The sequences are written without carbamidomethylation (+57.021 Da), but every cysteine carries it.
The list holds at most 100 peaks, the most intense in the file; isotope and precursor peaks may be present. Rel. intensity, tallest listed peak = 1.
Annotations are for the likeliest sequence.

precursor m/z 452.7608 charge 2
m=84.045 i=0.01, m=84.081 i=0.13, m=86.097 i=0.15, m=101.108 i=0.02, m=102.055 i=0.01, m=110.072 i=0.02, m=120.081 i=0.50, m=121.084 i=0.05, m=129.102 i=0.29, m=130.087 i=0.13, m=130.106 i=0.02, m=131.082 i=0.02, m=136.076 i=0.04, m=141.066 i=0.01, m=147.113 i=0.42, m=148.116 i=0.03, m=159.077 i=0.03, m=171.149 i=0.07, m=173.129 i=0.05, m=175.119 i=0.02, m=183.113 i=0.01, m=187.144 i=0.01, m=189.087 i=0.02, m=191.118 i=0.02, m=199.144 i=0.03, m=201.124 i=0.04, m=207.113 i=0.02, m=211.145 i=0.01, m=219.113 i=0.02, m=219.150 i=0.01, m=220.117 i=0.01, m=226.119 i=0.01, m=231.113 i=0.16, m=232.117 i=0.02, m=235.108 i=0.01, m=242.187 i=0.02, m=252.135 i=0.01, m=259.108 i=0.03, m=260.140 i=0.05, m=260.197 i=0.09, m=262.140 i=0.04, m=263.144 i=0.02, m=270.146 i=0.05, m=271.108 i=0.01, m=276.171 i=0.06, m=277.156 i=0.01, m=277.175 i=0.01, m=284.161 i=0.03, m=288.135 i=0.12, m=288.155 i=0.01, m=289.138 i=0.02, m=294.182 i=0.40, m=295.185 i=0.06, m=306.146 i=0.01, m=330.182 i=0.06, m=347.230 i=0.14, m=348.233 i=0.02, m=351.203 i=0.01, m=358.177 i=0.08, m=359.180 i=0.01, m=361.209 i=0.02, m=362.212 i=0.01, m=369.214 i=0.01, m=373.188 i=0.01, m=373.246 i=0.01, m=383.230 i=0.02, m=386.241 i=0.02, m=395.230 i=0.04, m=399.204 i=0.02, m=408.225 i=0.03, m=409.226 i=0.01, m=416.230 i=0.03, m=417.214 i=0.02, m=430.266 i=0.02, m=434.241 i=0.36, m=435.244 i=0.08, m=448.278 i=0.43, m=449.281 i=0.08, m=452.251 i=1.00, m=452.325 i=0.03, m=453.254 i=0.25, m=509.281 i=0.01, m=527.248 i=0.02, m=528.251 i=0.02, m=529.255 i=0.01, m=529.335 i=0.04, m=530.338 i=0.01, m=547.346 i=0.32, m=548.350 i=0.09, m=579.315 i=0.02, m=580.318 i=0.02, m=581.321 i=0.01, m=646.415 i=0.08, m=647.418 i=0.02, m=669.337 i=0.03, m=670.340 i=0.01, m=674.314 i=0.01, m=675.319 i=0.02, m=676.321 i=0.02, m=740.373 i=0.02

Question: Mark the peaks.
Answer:
- 120.081: Imm-F
- 448.278: y4+
- 147.113: y1+
- 547.346: y5+
- 129.102: y1-H2O+
- 231.113: a2+
- 86.097: Imm-L/I
- 347.230: y3+
- 130.087: y1-NH3+
- 84.081: Imm-K-NH3
- 548.350: y5+ isotope
- 260.197: y2+
- 449.281: y4+ isotope
- 358.177: b3+
- 646.415: y6+
- 171.149: int. VV-CO
- 330.182: a3+
- 121.084: Imm-F isotope
- 270.146: int. VTS-H2O
- 173.129: int. VT-CO
- 529.335: y5-H2O+
- 201.124: int. VT
- 259.108: b2+
- 199.144: int. VV
- 148.116: y1+ isotope
- 130.106: y1-H2O+ isotope
- 647.418: y6+ isotope
- 430.266: y4-H2O+
- 189.087: int. TS
- 101.108: Imm-K
- 232.117: a2+ isotope
- 242.187: y2-H2O+
- 348.233: y3+ isotope
- 84.045: a1+
- 183.113: int. VT-H2O
- 288.155: int. VTS
- 530.338: y5-H2O+ isotope
- 359.180: b3+ isotope
- 102.055: Imm-E

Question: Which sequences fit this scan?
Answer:
1. [Glu->pyro-Glu]-EFVVTSLK - 99%

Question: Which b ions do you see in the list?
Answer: b2 and b3.

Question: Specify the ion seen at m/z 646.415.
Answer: For m/z 646.415, the assignment is y6+: the last 6 residues (VVTSLK), charge 1+.